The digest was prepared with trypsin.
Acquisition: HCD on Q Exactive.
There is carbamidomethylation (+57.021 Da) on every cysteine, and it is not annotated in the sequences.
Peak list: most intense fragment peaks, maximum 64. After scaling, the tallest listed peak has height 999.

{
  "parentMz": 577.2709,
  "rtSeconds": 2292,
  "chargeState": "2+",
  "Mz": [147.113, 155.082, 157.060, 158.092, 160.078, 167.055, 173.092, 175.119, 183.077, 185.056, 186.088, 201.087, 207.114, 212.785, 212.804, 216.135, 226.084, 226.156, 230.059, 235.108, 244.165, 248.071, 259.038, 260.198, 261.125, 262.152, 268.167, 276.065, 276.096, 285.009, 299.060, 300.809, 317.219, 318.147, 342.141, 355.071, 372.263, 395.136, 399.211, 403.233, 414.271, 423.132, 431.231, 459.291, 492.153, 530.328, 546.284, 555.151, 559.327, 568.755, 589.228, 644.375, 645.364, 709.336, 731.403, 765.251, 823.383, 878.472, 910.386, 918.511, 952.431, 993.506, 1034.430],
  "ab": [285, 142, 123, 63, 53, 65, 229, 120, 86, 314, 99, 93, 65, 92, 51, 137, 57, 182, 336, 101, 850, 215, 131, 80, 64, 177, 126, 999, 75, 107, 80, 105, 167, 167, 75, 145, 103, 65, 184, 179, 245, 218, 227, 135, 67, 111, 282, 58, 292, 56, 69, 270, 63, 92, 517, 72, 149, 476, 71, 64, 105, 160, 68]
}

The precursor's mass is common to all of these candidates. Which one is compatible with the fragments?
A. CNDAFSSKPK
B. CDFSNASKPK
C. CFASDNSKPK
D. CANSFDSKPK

CDFSNASKPK, choice B.

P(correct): 0.99
Fragment ions: 276.065 is b_2 | 244.165 is y_2 | 731.403 is y_7 | 878.472 is y_8 | 147.113 is y_1 | 644.375 is y_6 | 431.231 is y_8-NH3^2+ | 423.132 is b_3 | 248.071 is a_2 | 226.156 is y_2-H2O | 993.506 is y_9 | 216.135 is internal SK | 459.291 is y_4 | 530.328 is y_5 | 372.263 is y_3 | 235.108 is internal FS | 186.088 is internal NA | 765.251 is b_7-NH3 | 492.153 is b_4-H2O | 395.136 is a_3 | 207.114 is internal FS-CO | 158.092 is internal NA-CO | 568.755 is p-NH3^2+